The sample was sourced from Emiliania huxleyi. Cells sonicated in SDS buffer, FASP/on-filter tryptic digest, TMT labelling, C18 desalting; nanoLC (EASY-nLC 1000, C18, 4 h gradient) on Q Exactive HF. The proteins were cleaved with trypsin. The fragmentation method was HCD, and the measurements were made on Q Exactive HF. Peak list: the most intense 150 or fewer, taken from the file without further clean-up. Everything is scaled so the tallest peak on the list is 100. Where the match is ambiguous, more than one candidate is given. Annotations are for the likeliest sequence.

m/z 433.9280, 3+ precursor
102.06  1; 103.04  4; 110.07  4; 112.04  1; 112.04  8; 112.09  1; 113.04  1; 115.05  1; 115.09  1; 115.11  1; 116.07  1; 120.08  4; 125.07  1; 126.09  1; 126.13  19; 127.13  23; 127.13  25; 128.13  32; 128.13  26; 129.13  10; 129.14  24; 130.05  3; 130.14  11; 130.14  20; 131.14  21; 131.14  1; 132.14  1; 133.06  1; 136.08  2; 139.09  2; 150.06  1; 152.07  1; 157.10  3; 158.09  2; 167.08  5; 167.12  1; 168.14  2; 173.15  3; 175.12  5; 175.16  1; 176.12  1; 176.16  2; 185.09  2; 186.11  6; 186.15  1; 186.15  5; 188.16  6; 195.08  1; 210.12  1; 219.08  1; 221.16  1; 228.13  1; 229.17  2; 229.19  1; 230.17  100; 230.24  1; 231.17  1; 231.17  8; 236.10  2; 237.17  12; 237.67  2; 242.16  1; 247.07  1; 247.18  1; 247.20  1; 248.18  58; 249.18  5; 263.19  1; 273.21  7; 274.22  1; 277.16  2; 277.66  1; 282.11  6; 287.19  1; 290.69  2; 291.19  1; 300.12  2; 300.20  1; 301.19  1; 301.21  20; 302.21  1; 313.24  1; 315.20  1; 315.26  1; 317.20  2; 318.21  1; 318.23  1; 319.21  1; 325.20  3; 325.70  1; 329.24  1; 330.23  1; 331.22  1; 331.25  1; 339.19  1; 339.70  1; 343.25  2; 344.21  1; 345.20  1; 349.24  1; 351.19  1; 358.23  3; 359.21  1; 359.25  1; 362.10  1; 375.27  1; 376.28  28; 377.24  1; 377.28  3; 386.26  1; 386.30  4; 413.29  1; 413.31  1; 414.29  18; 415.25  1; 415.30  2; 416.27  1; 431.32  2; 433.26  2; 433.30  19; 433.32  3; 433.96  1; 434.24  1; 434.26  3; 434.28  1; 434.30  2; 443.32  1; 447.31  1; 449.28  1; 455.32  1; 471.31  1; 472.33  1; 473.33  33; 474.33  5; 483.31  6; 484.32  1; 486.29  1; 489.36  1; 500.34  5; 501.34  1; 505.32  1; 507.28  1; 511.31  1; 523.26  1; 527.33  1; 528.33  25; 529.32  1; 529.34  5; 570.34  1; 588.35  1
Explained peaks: 376.28 y_1; 473.33 y_2; 237.17 y_2^2; 588.35 y_3; 301.21 b_1; 414.29 b_2; 528.33 b_3; 359.25 y_1-NH3; 455.32 y_2-H2O; 570.34 y_3-H2O; 511.31 b_3-NH3; 273.21 a_1; 386.30 a_2; 500.34 a_3; 282.11 internal PSD-H2O; 300.12 internal PSD; 230.17 whole tag; 126.13 reporter; 127.13 reporter; 127.13 reporter; 128.13 reporter; 128.13 reporter; 129.13 reporter; 129.14 reporter; 130.14 reporter; 130.14 reporter; 131.14 reporter; 131.14 reporter; 132.14 reporter isotope; 231.17 whole tag isotope; 237.67 y_2^2 isotope; 274.22 a_1 isotope; 302.21 b_1 isotope; 377.28 y_1 isotope; 415.30 b_2 isotope; 474.33 y_2 isotope; 501.34 a_3 isotope; 529.34 b_3 isotope
Best candidate: [TMT6plex]-ALNPSDPK[TMT6plex]
Certainty: 90%
Runners-up: none
Chemical formula: C52[13C]8H100N12[15N]2O17; Error: +1.7 ppm; Explained intensity: 68%; Cleavages seen: 6 of 7; Protein's organism: Emiliania huxleyi; Order not shown by the fragments: P4-S5